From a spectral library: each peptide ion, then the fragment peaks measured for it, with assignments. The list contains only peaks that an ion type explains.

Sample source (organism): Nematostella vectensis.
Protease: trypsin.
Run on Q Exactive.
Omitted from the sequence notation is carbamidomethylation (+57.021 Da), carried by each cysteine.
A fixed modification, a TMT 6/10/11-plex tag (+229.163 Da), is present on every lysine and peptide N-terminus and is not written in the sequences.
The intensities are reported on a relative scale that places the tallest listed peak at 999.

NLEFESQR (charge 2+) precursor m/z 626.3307
175.118 = 999 y(1)
230.169 = 840 whole tag
586.337 = 750 b(3)
862.447 = 502 b(5)
390.208 = 451 y(3)
344.212 = 438 b(1)
120.080 = 329 imm. F
733.405 = 328 b(4)
666.318 = 273 y(5)
102.055 = 250 imm. E
457.296 = 222 b(2)
949.481 = 196 b(6)
112.087 = 195 imm. R-NH3
908.448 = 192 y(7)
158.092 = 162 y(1)-NH3
429.301 = 158 a(2)
316.217 = 148 a(1)
795.361 = 144 y(6)
101.071 = 128 imm. Q
286.150 = 128 y(2)-NH3
834.453 = 124 a(5)
216.097 = 123 int. SQ
931.471 = 108 b(6)-H2O
558.344 = 103 a(3)
303.176 = 74 y(2)
705.413 = 62 a(4)
519.249 = 58 y(4)
277.117 = 54 int. EF
Confidence: 0.99

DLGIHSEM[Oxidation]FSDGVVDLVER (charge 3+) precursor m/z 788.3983
110.071 = 999 imm. H
628.385 = 764 b(4)
765.444 = 540 b(5)
515.302 = 416 b(3)
886.497 = 390 y(8)
852.477 = 350 b(6)
175.119 = 336 y(1)
981.519 = 336 b(7)
1088.557 = 310 y(10)
963.508 = 285 b(7)-H2O
1128.554 = 252 b(8)
834.466 = 238 b(6)-H2O
600.391 = 235 a(4)
1064.556 = 230 b(8)-CH4SO
1235.624 = 179 y(11)
1001.524 = 178 y(9)
730.407 = 176 y(6)
737.449 = 152 a(5)
345.197 = 131 b(1)
1318.661 = 129 y(12)-CH4SO
631.340 = 115 y(5)
953.525 = 114 a(7)
824.482 = 98 a(6)
120.081 = 76 imm. F
225.098 = 72 int. HS
1110.544 = 60 b(8)-H2O
458.280 = 60 b(2)
1470.701 = 55 b(12)-CH4SO
1534.738 = 55 y(14)-CH4SO
304.161 = 52 y(2)
1413.685 = 51 b(11)-CH4SO
1477.679 = 49 b(11)
201.123 = 45 int. DL-CO
1447.702 = 44 y(13)-CH4SO
364.116 = 42 int. SEM[Oxidation]
1534.701 = 41 b(12)
287.134 = 39 y(2)-NH3
829.475 = 38 y(7)
230.170 = 38 whole tag
229.118 = 37 int. DL
1275.621 = 35 b(9)
1247.626 = 34 a(9)
217.081 = 34 int. SE
1344.640 = 32 b(10)-H2O
1783.871 = 30 b(15)-CH4SO
328.187 = 29 int. VDL
386.202 = 29 y(3)-NH3
112.087 = 26 imm. R-NH3
1070.544 = 25 y(10)-H2O
747.432 = 25 b(5)-H2O
1211.621 = 25 b(9)-CH4SO
Confidence: 0.99

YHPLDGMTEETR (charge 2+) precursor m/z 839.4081
823.358 = 999 y(7)
1148.521 = 977 y(10)
230.169 = 898 whole tag
393.232 = 871 b(1)
530.291 = 689 b(2)
276.166 = 501 y(2)
365.237 = 371 a(1)
502.296 = 365 a(2)
855.453 = 317 b(5)
110.071 = 285 imm. H
175.118 = 280 y(1)
1285.580 = 260 y(11)
634.288 = 162 y(11)-H2O^2
938.384 = 132 y(8)
405.208 = 115 y(3)
1051.469 = 96 y(9)
235.118 = 96 int. HP
456.741 = 93 b(6)^2
158.092 = 84 y(1)-NH3
563.779 = 72 b(8)-H2O^2
112.087 = 68 imm. R-NH3
259.139 = 66 y(2)-NH3
643.293 = 65 y(11)^2
1402.643 = 53 b(10)
1130.512 = 51 y(10)-H2O
574.764 = 49 y(10)^2
740.426 = 48 b(4)
1043.513 = 45 b(7)
326.169 = 44 int. PLD
1131.487 = 41 y(10)-NH3
701.825 = 39 b(10)^2
628.299 = 39 b(9)-H2O^2
1267.569 = 38 y(11)-H2O
805.351 = 35 y(7)-H2O
1273.604 = 35 b(9)
Confidence: 0.99